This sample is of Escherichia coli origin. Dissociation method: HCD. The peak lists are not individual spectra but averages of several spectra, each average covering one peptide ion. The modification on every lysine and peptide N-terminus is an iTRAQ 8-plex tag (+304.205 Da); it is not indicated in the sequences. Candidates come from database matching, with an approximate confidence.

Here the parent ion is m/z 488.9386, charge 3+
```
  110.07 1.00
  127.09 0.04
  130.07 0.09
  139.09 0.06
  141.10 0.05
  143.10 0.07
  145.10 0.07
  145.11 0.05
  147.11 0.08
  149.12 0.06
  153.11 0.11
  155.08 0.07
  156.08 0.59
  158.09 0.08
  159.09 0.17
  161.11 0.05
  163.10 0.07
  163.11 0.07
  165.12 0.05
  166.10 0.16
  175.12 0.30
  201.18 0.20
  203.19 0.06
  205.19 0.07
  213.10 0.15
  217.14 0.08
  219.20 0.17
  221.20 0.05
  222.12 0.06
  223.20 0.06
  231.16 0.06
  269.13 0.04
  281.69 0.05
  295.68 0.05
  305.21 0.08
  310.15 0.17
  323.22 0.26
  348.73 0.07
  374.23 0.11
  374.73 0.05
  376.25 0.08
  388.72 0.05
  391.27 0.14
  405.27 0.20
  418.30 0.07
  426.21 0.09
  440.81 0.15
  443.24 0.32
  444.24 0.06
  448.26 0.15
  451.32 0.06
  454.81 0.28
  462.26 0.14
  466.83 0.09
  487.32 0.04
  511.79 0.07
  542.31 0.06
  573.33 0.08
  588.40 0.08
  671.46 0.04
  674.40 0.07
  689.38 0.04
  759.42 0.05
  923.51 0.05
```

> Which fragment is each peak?
158.09 → y1-NH3
159.09 → W immonium
175.12 → y1
222.12 → y4++
231.16 → b1++
269.13 → int(PGN)
295.68 → b2++
305.21 → intact tag
388.72 → b3++
426.21 → y4-NH3
443.24 → y4
444.24 → y4 M+1
462.26 → b4++
511.79 → b5++
542.31 → y5
573.33 → b2-NH3
689.38 → y6
759.42 → b3-NH3
923.51 → b4

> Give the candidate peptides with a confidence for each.
REWFVPGNR (0.99)

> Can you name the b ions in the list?
b1, b2, b3, b4 and b5.

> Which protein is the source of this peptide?
Methionyl-tRNA formyltransferase (fmt, P23882), residues 305 to 313.